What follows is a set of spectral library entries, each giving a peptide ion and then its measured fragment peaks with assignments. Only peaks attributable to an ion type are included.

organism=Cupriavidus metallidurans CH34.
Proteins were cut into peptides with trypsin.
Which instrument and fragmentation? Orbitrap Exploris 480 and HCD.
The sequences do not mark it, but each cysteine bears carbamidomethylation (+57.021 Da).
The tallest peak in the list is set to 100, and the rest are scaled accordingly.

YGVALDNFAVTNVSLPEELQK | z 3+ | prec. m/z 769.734
[171.112] 4 int. VA; [173.129] 7 int. VT-CO; [199.107] 5 int. PE-CO; [201.123] 4 int. VT; [216.098] 15 int. TN;
[221.093] 17 b2; [227.102] 13 int. PE; [228.133] 5 int. GVA; [230.078] 5 int. DN; [242.149] 5 int. LQ;
[257.161] 6 y2-H2O; [258.145] 8 y2-NH3; [275.171] 8 y2; [320.162] 12 b3; [356.146] 27 int. PEE;
[372.201] 18 y6++; [388.257] 13 y3; [391.197] 6 b4; [448.183] 7 int. DNFA; [469.227] 17 int. LPEE;
[504.280] 5 b5; [517.302] 11 y4; [597.286] 13 int. PEELQ; [646.337] 6 y5; [716.329] 7 b7-NH3;
[726.372] 7 y6-NH3; [733.357] 7 b7; [743.392] 100 y6; [856.473] 21 y7; [863.397] 6 b8-NH3;
[880.417] 10 b8; [934.429] 8 b9-NH3; [943.507] 39 y8; [951.461] 11 b9; [1042.570] 6 y9;
[1050.523] 6 b10; [1156.619] 4 y10
Match probability: 0.99